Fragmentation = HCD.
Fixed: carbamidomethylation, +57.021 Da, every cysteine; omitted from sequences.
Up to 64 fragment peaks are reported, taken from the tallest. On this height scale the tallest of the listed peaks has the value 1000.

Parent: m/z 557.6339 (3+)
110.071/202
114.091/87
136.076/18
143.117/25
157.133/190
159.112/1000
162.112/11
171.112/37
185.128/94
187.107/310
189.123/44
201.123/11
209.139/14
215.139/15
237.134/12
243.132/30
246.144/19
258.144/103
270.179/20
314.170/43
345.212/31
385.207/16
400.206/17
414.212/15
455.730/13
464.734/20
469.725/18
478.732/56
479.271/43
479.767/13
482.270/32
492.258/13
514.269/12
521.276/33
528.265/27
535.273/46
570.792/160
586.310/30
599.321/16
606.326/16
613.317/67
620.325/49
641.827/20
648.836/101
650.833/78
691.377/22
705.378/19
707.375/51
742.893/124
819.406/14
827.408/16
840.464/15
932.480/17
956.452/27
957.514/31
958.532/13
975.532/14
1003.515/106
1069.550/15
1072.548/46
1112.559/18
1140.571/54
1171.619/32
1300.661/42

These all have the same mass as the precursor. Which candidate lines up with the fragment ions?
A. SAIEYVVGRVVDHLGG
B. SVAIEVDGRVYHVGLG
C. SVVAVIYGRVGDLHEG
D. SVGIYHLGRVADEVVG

Answer: B, SVAIEVDGRVYHVGLG.

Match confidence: confident
Fragment annotation: Imm-H (110.071), Imm-Y (136.076), int. AI-CO (157.133), a2 (159.112), y2-H2O (171.112), int. AI (185.128), b2 (187.107), y2 (189.123), int. HV-CO (209.139), int. IE-CO (215.139), int. HV (237.134), int. IE (243.132), y3 (246.144), b3 (258.144), int. VGL (270.179), int. AIE (314.170), y4 (345.212), b9-NH3^2 (455.730), y5 (482.270), y10-NH3^2 (528.265), y11^2 (586.310), y12-H2O^2 (641.827), y12^2 (650.833), y13^2 (707.375), y14^2 (742.893), y9 (957.514), y10 (1072.548), y11 (1171.619), y12 (1300.661)